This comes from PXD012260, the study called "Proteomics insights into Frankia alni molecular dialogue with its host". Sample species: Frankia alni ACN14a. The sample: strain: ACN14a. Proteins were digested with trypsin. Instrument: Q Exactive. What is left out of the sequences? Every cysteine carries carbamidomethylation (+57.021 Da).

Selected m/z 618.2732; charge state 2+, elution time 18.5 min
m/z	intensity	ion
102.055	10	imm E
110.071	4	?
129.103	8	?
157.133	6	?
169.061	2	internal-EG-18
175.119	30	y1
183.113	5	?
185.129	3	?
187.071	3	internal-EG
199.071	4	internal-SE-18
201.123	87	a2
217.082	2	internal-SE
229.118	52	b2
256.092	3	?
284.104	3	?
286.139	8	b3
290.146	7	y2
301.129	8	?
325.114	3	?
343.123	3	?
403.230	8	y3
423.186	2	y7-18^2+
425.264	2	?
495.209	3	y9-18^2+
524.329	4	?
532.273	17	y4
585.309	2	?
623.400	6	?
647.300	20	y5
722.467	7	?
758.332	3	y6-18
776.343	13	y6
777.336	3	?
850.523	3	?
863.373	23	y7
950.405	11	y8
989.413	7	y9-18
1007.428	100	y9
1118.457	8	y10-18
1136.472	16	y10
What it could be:
* VEGSSEDELDR, 99%
PTMs: none; Molecular formula: C48H78N14O24; Precursor mass error: +0.4 ppm; Explained intensity: 86%; Bonds covered: 10 of 10; From protein: S-adenosylmethionine synthase (metK, Q0RF87); Neutral mass: 1234.532 Da
Another precursor seems to contribute: YHDADGTDKQVVVIHR (3+, m/z 618.32): b2 = 301.13 | y3 = 425.26 | y4 = 524.33 | y5 = 623.40 | y6 = 722.47 | y7 = 850.52